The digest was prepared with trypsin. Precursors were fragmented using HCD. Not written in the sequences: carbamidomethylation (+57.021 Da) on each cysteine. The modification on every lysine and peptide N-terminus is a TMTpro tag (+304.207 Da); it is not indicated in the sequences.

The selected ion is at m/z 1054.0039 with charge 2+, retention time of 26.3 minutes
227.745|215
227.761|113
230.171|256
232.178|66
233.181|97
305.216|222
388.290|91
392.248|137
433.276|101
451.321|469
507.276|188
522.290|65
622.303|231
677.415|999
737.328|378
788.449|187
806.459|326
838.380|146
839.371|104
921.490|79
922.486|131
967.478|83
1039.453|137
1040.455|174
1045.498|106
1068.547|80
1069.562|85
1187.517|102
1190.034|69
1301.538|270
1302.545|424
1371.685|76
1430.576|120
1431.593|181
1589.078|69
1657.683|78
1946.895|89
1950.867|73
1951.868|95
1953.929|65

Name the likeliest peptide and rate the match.
SDDDTSNFDEPEK
ID confidence: 0.99
Alternatives: nothing close

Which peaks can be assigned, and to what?
tag ion 305.216 | b1 392.248 | y1 451.321 | b2 507.276 | b3 622.303 | y3 677.415 | b4 737.328 | y4-H2O 788.449 | y4 806.459 | b5 838.380 | y5 921.490 | b7 1039.453 | b7 iso1 1040.455 | prec-NH3(2+) 1045.498 | y6 1068.547 | b9 1301.538 | b9 iso1 1302.545 | b10 1430.576

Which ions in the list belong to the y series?
y1, y3, y4, y5 and y6.